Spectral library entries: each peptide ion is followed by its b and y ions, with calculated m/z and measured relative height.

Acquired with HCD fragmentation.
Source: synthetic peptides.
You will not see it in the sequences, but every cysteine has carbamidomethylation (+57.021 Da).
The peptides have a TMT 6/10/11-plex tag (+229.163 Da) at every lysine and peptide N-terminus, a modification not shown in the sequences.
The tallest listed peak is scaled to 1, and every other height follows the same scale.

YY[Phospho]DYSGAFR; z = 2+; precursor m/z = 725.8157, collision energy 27
BEGIN PEAKS
1276.5125/0.20 (b8)
1129.4441/0.26 (b7)
1058.4070/0.15 (b6)
1001.3855/0.07 (b5)
914.3535/0.08 (b4)
751.2902/1.00 (b3)
700.3413/0.97 (y6)
537.2780/0.06 (y5)
450.2459/0.14 (y4)
393.2336/0.12 (b1)
322.1874/0.12 (y2)
175.1190/0.43 (y1)
END PEAKS

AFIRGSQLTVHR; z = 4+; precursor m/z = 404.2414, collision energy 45
BEGIN PEAKS
861.5144/0.04 (b6)
720.4197/0.04 (b11(2+))
561.3598/0.20 (b3)
512.2939/0.16 (y4)
495.2901/0.16 (b7(2+))
448.2757/0.49 (b2)
431.2608/0.13 (b6(2+))
411.2463/0.31 (y3)
387.7448/0.06 (b5(2+))
359.2341/0.16 (b4(2+))
312.1779/0.38 (y2)
301.2073/0.37 (b1)
206.1268/0.01 (y3(2+))
175.1190/1.00 (y1)
156.5926/0.09 (y2(2+))
END PEAKS

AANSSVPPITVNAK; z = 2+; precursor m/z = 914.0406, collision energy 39
BEGIN PEAKS
1341.7939/0.01 (y11)
1254.7620/0.02 (y10)
1167.7299/0.04 (y9)
1068.6615/0.73 (y8)
1066.6094/0.02 (b9)
971.6087/0.18 (y7)
874.5559/0.05 (y6)
856.4726/0.03 (b7)
761.4719/0.22 (y5)
759.4199/0.61 (b6)
660.3514/1.00 (b5)
573.3194/0.30 (b4)
561.3558/0.37 (y3)
534.8344/0.19 (y8(2+))
486.2874/0.22 (b3)
447.3128/0.23 (y2)
376.2757/0.28 (y1)
372.2444/0.21 (b2)
301.2073/0.29 (b1)
END PEAKS

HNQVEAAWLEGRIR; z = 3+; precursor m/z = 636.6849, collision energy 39
BEGIN PEAKS
1200.6484/0.06 (y10)
1165.5952/0.05 (b8)
1071.6058/0.06 (y9)
1000.5687/0.05 (y8)
979.5159/0.22 (b7)
929.5316/0.09 (y7)
908.4788/0.11 (b6)
867.4679/0.20 (b13(2+))
837.4417/0.25 (b5)
810.9258/0.14 (b12(2+))
771.4128/0.17 (y13(2+))
743.4523/0.17 (y6)
714.3913/0.09 (y12(2+))
708.3990/0.12 (b4)
650.3621/0.05 (y11(2+))
630.3682/0.20 (y5)
536.3065/0.23 (y9(2+))
500.7880/0.14 (y8(2+))
481.2720/0.23 (b2)
465.2694/0.25 (y7(2+))
454.7430/0.40 (b6(2+))
419.2245/0.60 (b5(2+))
372.2298/0.09 (y6(2+))
367.2291/0.28 (b1)
354.7032/0.32 (b4(2+))
315.6877/0.03 (y5(2+))
305.1689/1.00 (b3(2+))
288.2030/0.11 (y2)
251.1664/0.23 (y4(2+))
241.1397/0.11 (b2(2+))
175.1190/0.86 (y1)
END PEAKS

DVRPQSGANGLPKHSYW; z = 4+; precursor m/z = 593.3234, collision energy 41
BEGIN PEAKS
1211.6331/0.02 (b10)
1046.5621/0.04 (y6)
949.5093/0.02 (y5)
711.3885/0.02 (b12(2+))
668.3777/0.02 (b15(3+))
662.8622/0.24 (b11(2+))
639.3671/0.05 (b14(3+))
606.3201/1.00 (b10(2+))
600.3667/0.02 (b3)
593.6808/0.72 (b13(3+))
577.8094/0.31 (b9(2+))
523.7847/0.02 (y6(2+))
520.7880/0.25 (b8(2+))
485.2694/0.07 (b7(2+))
456.7587/0.01 (b6(2+))
444.2656/0.04 (b2)
413.2426/0.03 (b5(2+))
368.1605/0.05 (y2)
345.1971/0.21 (b1)
300.6870/0.03 (b3(2+))
205.0972/0.10 (y1)
END PEAKS

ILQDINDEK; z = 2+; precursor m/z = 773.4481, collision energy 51
BEGIN PEAKS
847.4723/0.01 (y5)
734.3882/0.02 (y4)
699.4238/0.25 (b4)
620.3453/0.03 (y3)
584.3969/0.11 (b3)
505.3183/0.17 (y2)
456.3383/0.29 (b2)
376.2757/0.24 (y1)
343.2543/1.00 (b1)
END PEAKS